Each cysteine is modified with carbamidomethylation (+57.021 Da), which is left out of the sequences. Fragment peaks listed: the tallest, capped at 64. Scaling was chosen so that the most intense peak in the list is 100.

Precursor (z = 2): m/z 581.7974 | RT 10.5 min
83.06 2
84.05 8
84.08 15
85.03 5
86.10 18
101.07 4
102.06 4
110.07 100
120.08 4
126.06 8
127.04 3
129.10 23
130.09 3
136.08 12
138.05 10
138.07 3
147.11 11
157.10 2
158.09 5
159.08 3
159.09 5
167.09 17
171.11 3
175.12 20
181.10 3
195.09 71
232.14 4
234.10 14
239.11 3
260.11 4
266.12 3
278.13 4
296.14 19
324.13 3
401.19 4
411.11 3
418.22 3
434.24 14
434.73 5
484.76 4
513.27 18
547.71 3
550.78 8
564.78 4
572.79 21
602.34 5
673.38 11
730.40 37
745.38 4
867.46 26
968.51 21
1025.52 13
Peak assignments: 175.12 -> y1 +R | 232.14 -> y2 +G | 418.22 -> y3 +W | 602.34 -> y5 +AL | 673.38 -> y6 +A | 730.40 -> y7 +G | 867.46 -> y8 +H | 434.24 -> y8(2+) | 968.51 -> y9 +T | 484.76 -> y9(2+) | 1025.52 -> y10 +G | 513.27 -> y10(2+) | 195.09 -> b2 +HG | 296.14 -> b3 +T | 745.38 -> b8 | 158.09 -> y1-NH3 | 401.19 -> y3-NH3 | 278.13 -> b3-H2O | 167.09 -> a2 | 572.79 -> precursor-H2O(2+) | 159.08 -> internal GT | 239.11 -> internal TH | 266.12 -> internal HGA | 86.10 -> immonium L/I | 110.07 -> immonium H | 159.09 -> immonium W
First choice: HGTHGAALWGR
Match probability: 0.99
Modifications: none | Formula: C51H75N19O13 | Monoisotopic mass: 1161.5792 Da | Precursor mass error: +0.9 ppm | Bond coverage: 9 of 10 | Measured neutral mass: 1161.580 Da

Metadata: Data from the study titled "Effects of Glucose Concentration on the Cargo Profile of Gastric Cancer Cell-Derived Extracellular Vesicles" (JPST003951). Sample origin: Mus musculus. Conditions of this sample: strain: GAN-KP gastric cancer cells; material: extracellular vesicles from conditioned medium. The sample was digested using trypsin. MS/MS acquired on Q Exactive.